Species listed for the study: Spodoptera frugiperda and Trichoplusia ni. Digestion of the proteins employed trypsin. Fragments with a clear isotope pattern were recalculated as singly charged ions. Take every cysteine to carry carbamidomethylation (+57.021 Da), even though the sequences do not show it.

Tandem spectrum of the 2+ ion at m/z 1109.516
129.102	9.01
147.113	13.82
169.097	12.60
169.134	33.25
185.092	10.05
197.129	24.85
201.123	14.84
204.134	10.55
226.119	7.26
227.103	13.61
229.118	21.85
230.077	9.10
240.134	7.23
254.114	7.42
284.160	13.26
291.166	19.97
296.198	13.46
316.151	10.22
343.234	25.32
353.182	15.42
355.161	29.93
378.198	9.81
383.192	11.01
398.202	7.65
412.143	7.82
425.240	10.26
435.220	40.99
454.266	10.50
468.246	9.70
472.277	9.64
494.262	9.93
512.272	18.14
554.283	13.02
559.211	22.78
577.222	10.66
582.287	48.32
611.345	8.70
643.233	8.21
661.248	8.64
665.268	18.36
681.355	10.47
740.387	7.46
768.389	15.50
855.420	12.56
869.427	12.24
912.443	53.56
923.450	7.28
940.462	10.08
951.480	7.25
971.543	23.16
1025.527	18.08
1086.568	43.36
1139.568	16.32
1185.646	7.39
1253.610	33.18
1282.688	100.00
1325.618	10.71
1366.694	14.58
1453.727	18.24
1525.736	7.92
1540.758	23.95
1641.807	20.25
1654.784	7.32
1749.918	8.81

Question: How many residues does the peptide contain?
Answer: The peptide has 22 residues.

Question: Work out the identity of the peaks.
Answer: y1 147.113, y2 204.134, y3 291.166, y4 378.198, y5 435.220, y6 582.287, y7 681.355, y8 768.389, y9 855.420, y10 912.443, y11 1025.527, y12 1139.568, y13 1253.610, y14 1366.694, y15 1453.727, y16 1540.758, y17 1641.807, b5 577.222, y1-H2O 129.102, b4-H2O 412.143, b5-H2O 559.211, b6-NH3 661.248

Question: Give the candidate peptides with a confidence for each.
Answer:
1. EADNFTSSLNNLGSSVFGSSGK: 0.99

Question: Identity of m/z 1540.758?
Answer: The ion y16 gives the peak at m/z 1540.758; it corresponds to the last 16 residues (SSLNNLGSSVFGSSGK), charge 1+.

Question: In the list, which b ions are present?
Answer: b5.

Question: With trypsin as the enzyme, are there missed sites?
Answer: The peptide contains none.